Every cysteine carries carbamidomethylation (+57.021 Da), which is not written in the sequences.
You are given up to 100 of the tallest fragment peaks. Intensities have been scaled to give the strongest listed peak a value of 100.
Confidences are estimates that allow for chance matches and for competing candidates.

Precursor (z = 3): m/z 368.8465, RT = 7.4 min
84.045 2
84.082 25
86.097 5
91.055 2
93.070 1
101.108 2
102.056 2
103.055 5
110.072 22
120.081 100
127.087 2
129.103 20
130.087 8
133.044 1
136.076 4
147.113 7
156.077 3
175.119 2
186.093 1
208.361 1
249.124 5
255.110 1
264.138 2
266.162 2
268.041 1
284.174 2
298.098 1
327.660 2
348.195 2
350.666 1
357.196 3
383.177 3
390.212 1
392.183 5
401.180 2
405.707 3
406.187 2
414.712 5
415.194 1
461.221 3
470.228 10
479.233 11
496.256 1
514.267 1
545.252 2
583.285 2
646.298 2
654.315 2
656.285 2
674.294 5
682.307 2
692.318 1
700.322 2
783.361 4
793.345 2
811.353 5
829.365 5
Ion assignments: 147.113 (y1); 284.174 (y2); 357.196 (y5 2+); 414.712 (y6 2+); 479.233 (y7 2+); 129.103 (y1-H2O); 130.087 (y1-NH3); 266.162 (y2-H2O); 405.707 (y6-H2O 2+); 470.228 (y7-H2O 2+); 249.124 (a2); 298.098 (int CH); 401.180 (int EDR); 545.252 (int DRLC); 84.045 (immonium E-H2O); 84.082 (immonium K-NH3); 86.097 (immonium L/I); 101.108 (immonium K); 102.056 (immonium E); 110.072 (immonium H); 120.081 (immonium F); 133.044 (immonium C(cam))
Peptide call: FEDRLCHK 99%
Mods: only the fixed ones
Calculated monoisotopic mass: 1103.5182 Da
Error: -0.5 ppm
Bond coverage: 5 of 7
Protein's organism: Schistosoma japonicum

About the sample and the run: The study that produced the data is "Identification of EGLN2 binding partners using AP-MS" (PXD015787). This one is from Homo sapiens. The sample: material: cell lysate GST pull-down; extract: GST affinity purification, tryptic peptides. Proteins were cut into peptides with trypsin. Instrument: Q Exactive; fragmentation: HCD.